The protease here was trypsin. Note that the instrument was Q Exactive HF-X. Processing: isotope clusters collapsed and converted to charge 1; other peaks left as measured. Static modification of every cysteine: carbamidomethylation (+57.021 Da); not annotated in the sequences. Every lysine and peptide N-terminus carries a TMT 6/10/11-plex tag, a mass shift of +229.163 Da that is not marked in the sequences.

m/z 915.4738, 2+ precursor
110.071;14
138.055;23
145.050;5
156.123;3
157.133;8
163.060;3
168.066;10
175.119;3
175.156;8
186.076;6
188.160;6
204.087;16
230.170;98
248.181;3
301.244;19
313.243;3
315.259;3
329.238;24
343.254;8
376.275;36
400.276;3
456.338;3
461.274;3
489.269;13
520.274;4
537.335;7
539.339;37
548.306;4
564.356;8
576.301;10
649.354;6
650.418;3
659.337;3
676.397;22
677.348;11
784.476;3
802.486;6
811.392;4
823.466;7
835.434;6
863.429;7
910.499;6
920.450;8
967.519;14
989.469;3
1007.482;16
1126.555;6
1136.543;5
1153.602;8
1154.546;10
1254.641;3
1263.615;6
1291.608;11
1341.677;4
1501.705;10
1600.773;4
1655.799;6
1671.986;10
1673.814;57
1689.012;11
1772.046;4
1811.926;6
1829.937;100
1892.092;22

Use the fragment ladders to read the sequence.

The precursor ion (m/z 915.4738, charge 2+) has a neutral mass of 1828.933 Da.

The y ions, taken from the C-terminus, build up from water plus a proton (19.018):
y1 376.275: +357.257 = K(+229.16)
y2 539.339: +163.064 = Y
y3 676.397: +137.058 = H
y4 823.466: +147.069 = F
y5 910.499: +87.033 = S
y6 967.519: +57.020 = G
y7 1153.602: +186.083 = W
y8 1254.641: +101.039 = T
y9 1341.677: +87.036 = S
y10 1501.705: +160.028 = C(+57.02)
Interval from the last y ion to the full peptide (MH+): 328.24 = V with the terminal +229.16

b series from the N-terminal end, starting value H+ (1.007):
b1 329.238: +328.231 = V with the terminal +229.16
b2 489.269: +160.031 = C(+57.02)
b3 576.301: +87.032 = S
b4 677.348: +101.047 = T
b5 863.429: +186.081 = W
b6 920.450: +57.021 = G
b7 1007.482: +87.032 = S
b8 1154.546: +147.064 = F
b9 1291.608: +137.062 = H
Mass difference, last b ion to MH+ minus H2O: 520.32 = possibly K(+229.16) + Y

Matched peptide: VCSTWGSFHYK. Calculated mass: 1828.934 Da.

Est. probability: 99%
Peaks accounted for:
- imm. H, 110.071
- intact tag, 230.170
- a1+, 301.244
- b1+, 329.238
- y1+, 376.275
- a2+, 461.274
- b2+, 489.269
- y2+, 539.339
- a3+, 548.306
- b3+, 576.301
- a4+, 649.354
- b4-H2O+, 659.337
- y3+, 676.397
- b4+, 677.348
- y4+, 823.466
- a5+, 835.434
- b5+, 863.429
- y5+, 910.499
- b6+, 920.450
- y6+, 967.519
- b7-H2O+, 989.469
- b7+, 1007.482
- a8+, 1126.555
- b8-H2O+, 1136.543
- y7+, 1153.602
- b8+, 1154.546
- y8+, 1254.641
- a9+, 1263.615
- b9+, 1291.608
- y9+, 1341.677
- y10+, 1501.705
- p+, 1829.937